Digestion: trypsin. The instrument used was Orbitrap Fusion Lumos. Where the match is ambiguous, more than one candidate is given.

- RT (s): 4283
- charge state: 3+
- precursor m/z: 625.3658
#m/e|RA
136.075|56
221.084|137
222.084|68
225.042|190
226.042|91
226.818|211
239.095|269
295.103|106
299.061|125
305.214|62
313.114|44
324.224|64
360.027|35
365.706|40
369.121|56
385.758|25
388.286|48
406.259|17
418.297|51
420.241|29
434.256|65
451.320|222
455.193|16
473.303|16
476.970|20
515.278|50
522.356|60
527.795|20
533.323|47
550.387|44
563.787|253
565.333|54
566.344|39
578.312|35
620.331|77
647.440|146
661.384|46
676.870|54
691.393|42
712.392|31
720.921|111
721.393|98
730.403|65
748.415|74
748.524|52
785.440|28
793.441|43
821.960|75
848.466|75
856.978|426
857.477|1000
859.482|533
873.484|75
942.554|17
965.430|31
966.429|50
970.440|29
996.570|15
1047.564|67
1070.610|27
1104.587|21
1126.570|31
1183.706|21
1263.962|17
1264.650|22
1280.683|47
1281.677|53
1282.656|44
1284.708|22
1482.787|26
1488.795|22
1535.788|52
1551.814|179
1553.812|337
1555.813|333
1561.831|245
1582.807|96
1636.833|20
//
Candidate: (tmtpro)-ESGIIQGDLIAK(tmtpro) with a sodium ion in place of a proton (+21.982 Da) (unlocalised) - low
Neutral mass: 1873.076 Da
Assignments: y1 = 451.320 | y2 = 522.356 | y4 = 748.524 | y6 = 942.554 | y7 = 1070.610 | y8 = 1183.706 | y11 2+ = 720.921 | b1 = 434.256 | b3 = 578.312 | b4 = 691.393 | b8 = 1126.570 | a1 = 406.259 | cleaved tag = 305.214